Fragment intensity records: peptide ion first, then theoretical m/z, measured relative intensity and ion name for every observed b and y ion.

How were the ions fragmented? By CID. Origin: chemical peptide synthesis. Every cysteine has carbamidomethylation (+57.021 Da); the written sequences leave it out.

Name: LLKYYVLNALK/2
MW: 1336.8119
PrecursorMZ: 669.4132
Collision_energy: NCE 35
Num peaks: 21
227.175 4 b2
260.197 7 y2
331.234 8 y3
445.277 2 y4
447.278 44 b7^2
504.300 2 b8^2
518.334 1 b4
539.818 3 b9^2
556.329 100 y9^2
558.361 2 y5
596.360 3 b10^2
612.871 61 y10^2
657.429 3 y6
780.465 2 b6
893.549 1 b7
983.556 1 y8
1007.592 8 b8
1078.630 11 b9
1111.651 29 y9
1191.714 16 b10
1224.735 1 y10

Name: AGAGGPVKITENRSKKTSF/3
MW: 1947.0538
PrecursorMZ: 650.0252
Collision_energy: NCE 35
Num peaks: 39
200.103 2 b3
253.118 7 y2
257.124 2 b4
314.146 4 b5
319.685 1 b8^2
354.166 5 y3
411.199 3 b6
427.248 1 y7^2
482.261 14 y4
484.270 83 y8^2
510.267 6 b7
548.293 4 b12^2
548.791 2 y9^2
599.315 10 y10^2
610.356 5 y5
626.344 41 b13^2
638.362 28 b8
655.857 7 y11^2
669.860 8 b14^2
697.388 6 y6
719.904 24 y12^2
733.907 54 b15^2
751.446 35 b9
769.438 7 y13^2
797.955 87 b16^2
817.965 94 y14^2
846.476 41 y15^2
848.479 14 b17^2
852.494 2 b10
853.489 4 y7
874.986 100 y16^2
891.995 6 b18^2
910.505 27 y17^2
939.016 17 y18^2
967.532 2 y8
981.536 23 b11
1096.575 1 y9
1197.622 2 y10
1310.706 2 y11

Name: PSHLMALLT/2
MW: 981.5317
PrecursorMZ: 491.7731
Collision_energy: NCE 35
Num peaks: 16
185.092 1 b2
233.150 12 y2
319.160 1 b6^2
322.151 1 b3
346.234 11 y3
375.702 23 b7^2
399.731 4 y7^2
417.271 9 y4
432.244 100 b8^2
435.235 11 b4
548.311 6 y5
566.276 14 b5
637.313 36 b6
661.395 1 y6
750.397 48 b7
863.481 28 b8

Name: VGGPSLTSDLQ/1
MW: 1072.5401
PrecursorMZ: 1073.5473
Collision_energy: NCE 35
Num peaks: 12
462.219 1 y4
511.287 12 b6
563.267 13 y5
612.335 6 b7
676.351 9 y6
699.367 4 b8
763.383 3 y7
814.394 63 b9
860.436 34 y8
917.457 66 y9
927.478 100 b10
974.479 9 y10